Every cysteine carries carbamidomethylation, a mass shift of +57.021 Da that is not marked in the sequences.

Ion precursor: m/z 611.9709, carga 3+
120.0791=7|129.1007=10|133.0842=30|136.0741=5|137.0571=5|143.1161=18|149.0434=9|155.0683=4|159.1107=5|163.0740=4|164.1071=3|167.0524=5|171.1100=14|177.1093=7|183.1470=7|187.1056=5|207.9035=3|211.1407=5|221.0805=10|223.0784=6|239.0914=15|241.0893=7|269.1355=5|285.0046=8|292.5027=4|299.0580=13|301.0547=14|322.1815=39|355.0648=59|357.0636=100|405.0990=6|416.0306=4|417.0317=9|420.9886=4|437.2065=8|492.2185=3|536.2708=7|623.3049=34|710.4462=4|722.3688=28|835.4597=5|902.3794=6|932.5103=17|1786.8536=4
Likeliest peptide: GILDVCDEPLVSVDFR
ID confidence: 0.90
Other possibilities: none in contention
Modified residues: only the fixed ones | Molecular formula: C80H128N20O27S | Calculated mass: 1832.8979 Da | Bonds covered: 8 of 15 | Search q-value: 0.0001 | Precursor neutral mass: 1832.891 Da | Order not fixed by the main ion series: G1-I2, L3-E8, F15-R16
Annotated peaks: {"120.0791": "Imm-F", "143.1161": "a2", "171.1100": "b2", "322.1815": "y2", "405.0990": "internal CDE", "437.2065": "y3", "536.2708": "y4", "623.3049": "y5", "722.3688": "y6", "835.4597": "y7", "902.3794": "b8", "932.5103": "y8"}

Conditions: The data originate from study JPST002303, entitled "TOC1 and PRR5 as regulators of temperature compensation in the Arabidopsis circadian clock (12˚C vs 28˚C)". The specimen is from Arabidopsis thaliana. Digest: trypsin. Acquisition details: instrument Orbitrap Exploris 480, fragmentation HCD.